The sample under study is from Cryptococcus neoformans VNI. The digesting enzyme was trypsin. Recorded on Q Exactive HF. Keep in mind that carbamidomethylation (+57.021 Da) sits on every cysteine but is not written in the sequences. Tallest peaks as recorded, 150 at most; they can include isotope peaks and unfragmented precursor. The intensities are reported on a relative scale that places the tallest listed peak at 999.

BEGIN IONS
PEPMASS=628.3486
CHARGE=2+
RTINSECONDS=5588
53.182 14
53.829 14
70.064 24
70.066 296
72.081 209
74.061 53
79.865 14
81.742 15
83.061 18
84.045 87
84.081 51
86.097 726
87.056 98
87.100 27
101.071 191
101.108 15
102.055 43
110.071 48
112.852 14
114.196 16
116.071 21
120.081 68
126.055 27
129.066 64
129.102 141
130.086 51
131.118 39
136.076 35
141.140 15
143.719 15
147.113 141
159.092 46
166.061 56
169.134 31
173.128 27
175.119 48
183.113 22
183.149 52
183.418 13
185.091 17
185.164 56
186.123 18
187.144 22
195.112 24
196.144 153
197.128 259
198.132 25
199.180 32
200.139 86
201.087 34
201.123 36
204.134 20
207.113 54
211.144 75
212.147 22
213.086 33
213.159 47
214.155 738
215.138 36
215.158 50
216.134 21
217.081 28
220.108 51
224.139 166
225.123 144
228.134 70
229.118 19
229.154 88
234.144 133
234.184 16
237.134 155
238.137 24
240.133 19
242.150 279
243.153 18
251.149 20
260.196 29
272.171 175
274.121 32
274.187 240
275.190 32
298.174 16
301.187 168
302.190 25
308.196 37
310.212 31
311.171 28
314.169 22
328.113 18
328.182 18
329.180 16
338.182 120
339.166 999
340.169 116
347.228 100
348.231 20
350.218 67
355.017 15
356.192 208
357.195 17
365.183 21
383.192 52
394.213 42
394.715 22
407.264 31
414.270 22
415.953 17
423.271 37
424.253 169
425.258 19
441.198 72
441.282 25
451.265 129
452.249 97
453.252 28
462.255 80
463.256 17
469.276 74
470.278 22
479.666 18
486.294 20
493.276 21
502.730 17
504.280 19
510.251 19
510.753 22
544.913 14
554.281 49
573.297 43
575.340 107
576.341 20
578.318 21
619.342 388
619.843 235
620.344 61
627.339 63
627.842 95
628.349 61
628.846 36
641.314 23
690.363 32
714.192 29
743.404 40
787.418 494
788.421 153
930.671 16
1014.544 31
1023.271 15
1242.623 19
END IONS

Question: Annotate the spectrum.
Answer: 70.066 is P immonium | 84.045 is Q-NH3 immonium | 84.081 is K-NH3 immonium | 86.097 is L/I immonium | 87.056 is N immonium | 87.100 is L/I immonium isotope | 101.071 is a1 | 101.108 is K immonium | 129.102 is y1-H2O | 130.086 is y1-NH3 | 147.113 is y1 | 173.128 is LS-CO internal | 183.113 is LS-H2O internal | 183.149 is LP-CO internal | 185.091 is PD-CO internal | 200.139 is IN-CO internal | 201.123 is LS internal | 211.144 is LP internal | 212.147 is LP internal isotope | 213.086 is PD internal | 214.155 is a2 | 215.158 is a2 isotope | 216.134 is y2-H2O | 224.139 is b2-H2O | 225.123 is b2-NH3 | 228.134 is IN internal | 229.118 is DL internal | 234.144 is y2 | 242.150 is b2 | 243.153 is b2 isotope | 338.182 is b3-H2O | 339.166 is b3-NH3 | 340.169 is b3-NH3 isotope | 347.228 is y3 | 348.231 is y3 isotope | 356.192 is b3 | 357.195 is b3 isotope | 394.213 is y7^2+ | 394.715 is y7^2+ isotope | 441.198 is PDLD internal | 441.282 is a4 | 451.265 is b4-H2O | 452.249 is b4-NH3 | 453.252 is b4-NH3 isotope | 462.255 is y4 | 463.256 is y4 isotope | 469.276 is b4 | 470.278 is b4 isotope | 554.281 is PDLDL internal | 575.340 is y5 | 576.341 is y5 isotope | 619.342 is prec-H2O^2+ | 619.843 is prec-H2O^2+ isotope | 620.344 is prec-H2O^2+ 2nd isotope | 628.349 is prec^2+ | 628.846 is prec^2+ isotope | 641.314 is PDLDLS internal | 690.363 is y6 | 787.418 is y7 | 788.421 is y7 isotope | 1014.544 is y9

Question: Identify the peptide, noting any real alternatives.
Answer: QINLPDLDLSK
Est. probability: 99%
Competing matches: none close

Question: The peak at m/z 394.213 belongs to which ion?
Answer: m/z 394.213 is assigned as y7^2+, that is, the last 7 residues (PDLDLSK), charge 2+.

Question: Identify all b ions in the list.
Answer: b2, b3 and b4.

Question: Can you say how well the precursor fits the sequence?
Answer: Calculated m/z: 628.3483; error: +0.5 ppm.